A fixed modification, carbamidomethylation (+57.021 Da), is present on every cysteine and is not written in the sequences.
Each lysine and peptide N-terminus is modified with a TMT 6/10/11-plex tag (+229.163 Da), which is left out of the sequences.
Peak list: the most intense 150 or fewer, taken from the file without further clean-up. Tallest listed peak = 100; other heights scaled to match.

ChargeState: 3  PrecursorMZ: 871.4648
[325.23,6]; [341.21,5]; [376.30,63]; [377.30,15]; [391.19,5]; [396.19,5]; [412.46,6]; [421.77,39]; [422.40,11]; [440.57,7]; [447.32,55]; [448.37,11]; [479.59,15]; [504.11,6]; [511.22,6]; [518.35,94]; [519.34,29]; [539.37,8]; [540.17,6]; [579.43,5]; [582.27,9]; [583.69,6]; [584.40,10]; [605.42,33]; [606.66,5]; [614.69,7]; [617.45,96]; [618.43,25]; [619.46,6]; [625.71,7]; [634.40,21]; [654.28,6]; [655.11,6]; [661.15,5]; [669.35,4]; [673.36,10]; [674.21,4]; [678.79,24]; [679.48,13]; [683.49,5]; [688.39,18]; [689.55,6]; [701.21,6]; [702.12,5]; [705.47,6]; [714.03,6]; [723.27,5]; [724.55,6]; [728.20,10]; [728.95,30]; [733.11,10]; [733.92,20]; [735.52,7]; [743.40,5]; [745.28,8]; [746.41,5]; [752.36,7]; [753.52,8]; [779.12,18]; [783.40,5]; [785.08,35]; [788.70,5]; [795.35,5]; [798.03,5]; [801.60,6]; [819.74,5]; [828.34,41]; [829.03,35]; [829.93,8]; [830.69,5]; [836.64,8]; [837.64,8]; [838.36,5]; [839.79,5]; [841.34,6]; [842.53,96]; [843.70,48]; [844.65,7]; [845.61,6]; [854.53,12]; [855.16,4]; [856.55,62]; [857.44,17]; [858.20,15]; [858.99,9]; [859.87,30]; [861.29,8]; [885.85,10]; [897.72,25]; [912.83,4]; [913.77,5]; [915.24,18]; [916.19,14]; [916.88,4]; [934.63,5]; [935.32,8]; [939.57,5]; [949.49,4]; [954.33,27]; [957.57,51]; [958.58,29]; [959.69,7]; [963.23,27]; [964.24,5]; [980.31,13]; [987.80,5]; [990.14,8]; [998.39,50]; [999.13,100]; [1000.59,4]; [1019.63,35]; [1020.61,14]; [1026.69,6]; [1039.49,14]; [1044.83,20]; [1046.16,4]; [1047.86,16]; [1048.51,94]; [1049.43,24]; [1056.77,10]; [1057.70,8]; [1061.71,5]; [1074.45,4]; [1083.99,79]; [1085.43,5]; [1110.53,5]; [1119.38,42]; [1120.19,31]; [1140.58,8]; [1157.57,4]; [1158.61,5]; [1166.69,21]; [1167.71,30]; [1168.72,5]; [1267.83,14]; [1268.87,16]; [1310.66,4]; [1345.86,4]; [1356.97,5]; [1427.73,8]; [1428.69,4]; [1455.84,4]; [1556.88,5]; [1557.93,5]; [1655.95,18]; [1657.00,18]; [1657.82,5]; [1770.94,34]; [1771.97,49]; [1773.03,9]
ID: LDLDGIYFTCEVDPGAVAAK
Match confidence: 99%
Could also be: none close
Mods: only the fixed ones
Molecular formula: C112[13C]8H188N24[15N]2O36S
Calculated monoisotopic mass: 2611.3609 Da
Mass error: +4.5 ppm
Intensity explained: 56%
Bond coverage: 14 of 19
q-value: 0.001
Protein: Uncharacterized protein (PAPYR_1757, A0ABQ8UWB6)
Residues: 522-541
Protein's organism: Paratrimastix pyriformis
Measured neutral mass: 2611.373 Da
Order not fixed by the main ion series: L1-G5, P14-G15
Fragment ions:
y7+	842.53
y4+	617.45
y3+	518.35
b17++	1048.51
b18++	1083.99
y1+	376.30
b6+	856.55
y2+	447.32
y8+	957.57
b16++	998.39
y7+ isotope	843.70
b19++	1119.38
b12++	828.34
y7++	421.77
b7+	1019.63
b13+	1770.94
y10-H2O+	1167.71
y8+ isotope	958.58
y3+ isotope	519.34
b15++	963.23
y4+ isotope	618.43
b8+	1166.69
b9++	634.40
b12+	1655.95
b11++	779.12
b12+ isotope	1657.00
y5+	688.39
b6+ isotope	857.44
y8++	479.59
y1+ isotope	377.30
b7+ isotope	1020.61
b9+	1267.83
y2+ isotope	448.37
y9+	1056.77
b13++	885.85
y11++	673.36
y15++	935.32
b10+	1427.73
y9+ isotope	1057.70
y5+ isotope	689.55
b11+	1556.88
b11+ isotope	1557.93
b5+	743.40
y10-H2O+ isotope	1168.72
y8-H2O+	939.57
b10+ isotope	1428.69
y11+	1345.86

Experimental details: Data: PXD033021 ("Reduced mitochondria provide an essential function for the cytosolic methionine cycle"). The sample was prepared from Paratrimastix pyriformis. Recorded for this sample: material: cells; tmt channels: differential centrifugation subcellular fractions (LOPIT). Proteins were digested with trypsin. Instrument: Orbitrap Fusion (fragmentation by CID). Fragments were measured at unit resolution, so match them within 0.5 m/z.